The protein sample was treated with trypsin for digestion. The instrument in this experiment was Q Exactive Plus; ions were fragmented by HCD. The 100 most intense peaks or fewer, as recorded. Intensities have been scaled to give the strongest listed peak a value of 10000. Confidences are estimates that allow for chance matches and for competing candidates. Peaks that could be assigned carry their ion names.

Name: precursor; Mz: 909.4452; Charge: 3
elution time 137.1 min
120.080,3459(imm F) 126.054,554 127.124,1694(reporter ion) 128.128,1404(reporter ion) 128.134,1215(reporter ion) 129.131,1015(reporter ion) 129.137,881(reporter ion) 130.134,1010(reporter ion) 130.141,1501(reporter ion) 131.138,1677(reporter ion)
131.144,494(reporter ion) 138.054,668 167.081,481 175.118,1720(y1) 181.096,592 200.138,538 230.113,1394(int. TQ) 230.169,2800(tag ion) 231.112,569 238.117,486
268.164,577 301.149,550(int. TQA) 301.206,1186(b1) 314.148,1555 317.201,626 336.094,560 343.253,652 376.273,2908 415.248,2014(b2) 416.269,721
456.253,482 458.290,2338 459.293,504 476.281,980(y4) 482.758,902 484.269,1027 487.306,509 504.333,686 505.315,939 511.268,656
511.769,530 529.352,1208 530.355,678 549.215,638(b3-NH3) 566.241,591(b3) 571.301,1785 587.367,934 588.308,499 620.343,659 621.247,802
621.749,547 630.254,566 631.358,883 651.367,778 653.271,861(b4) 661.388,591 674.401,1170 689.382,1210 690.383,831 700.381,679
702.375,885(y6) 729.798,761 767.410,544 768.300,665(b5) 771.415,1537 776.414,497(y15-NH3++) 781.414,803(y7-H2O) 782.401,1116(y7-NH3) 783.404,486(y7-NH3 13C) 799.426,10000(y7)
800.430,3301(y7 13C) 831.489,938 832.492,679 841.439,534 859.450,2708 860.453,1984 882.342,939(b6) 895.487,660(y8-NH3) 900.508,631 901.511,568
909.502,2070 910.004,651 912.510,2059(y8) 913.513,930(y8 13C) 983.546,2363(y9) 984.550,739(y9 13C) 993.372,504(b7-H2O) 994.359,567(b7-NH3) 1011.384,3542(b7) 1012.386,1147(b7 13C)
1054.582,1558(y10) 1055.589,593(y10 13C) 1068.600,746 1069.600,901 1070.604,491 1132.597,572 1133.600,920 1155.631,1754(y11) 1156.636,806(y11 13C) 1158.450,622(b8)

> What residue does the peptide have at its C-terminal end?
Residue: arginine (R).

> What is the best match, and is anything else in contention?
[TMT6plex]-ANC[Trioxidation]SDNEFTQALTAAIPPESLTR (prob. 90%)

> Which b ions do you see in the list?
b1, b2, b3, b4, b5, b6, b7 and b8.

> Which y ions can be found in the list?
y1, y4, y6, y7, y8, y9, y10 and y11.

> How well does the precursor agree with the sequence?
Against the calculated m/z of 909.4429, the error is +2.6 ppm.

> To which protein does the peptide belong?
MICOS complex subunit MIC60 (IMMT, Q16891), residues 601 to 623.